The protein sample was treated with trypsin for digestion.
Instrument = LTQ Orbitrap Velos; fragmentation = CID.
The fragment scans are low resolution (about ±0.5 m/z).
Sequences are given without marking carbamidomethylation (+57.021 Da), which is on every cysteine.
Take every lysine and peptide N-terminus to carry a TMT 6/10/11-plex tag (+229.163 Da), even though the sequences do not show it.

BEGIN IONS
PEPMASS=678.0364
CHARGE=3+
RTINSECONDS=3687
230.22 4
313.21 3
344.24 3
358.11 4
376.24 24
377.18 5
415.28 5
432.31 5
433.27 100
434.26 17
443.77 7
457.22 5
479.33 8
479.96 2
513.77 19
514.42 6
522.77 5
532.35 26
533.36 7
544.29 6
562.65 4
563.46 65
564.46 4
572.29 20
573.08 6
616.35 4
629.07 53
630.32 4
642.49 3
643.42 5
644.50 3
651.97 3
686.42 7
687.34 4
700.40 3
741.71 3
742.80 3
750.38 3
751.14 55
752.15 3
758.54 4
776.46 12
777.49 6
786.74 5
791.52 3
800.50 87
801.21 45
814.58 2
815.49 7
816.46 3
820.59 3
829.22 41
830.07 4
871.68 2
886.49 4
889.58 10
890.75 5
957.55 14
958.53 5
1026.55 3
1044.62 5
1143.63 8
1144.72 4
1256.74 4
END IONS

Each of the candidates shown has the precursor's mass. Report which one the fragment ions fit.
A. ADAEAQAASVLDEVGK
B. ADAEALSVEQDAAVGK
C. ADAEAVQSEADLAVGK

Choose A, ADAEAQAASVLDEVGK.

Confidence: 0.99
Fragment matches:
376.24	y1
377.18	y1 13C
415.28	y2-18
433.27	y2
434.26	y2 13C
479.33	b8(2+)
513.77	b9-18(2+)
522.77	b9(2+)
532.35	y3
533.36	y3 13C
563.46	b10-18(2+)
572.29	b10(2+)
616.35	b4
629.07	b11(2+)
643.42	y4-18
686.42	b12(2+)
751.14	b13(2+)
758.54	y5-18
776.46	y5
777.49	y5 13C
800.50	b14(2+)
815.49	b6
816.46	b6 13C
829.22	b15(2+)
886.49	b7
889.58	y6
890.75	y6 13C
957.55	b8
958.53	b8 13C
1026.55	b9-18
1044.62	b9
1143.63	b10
1144.72	b10 13C
1256.74	b11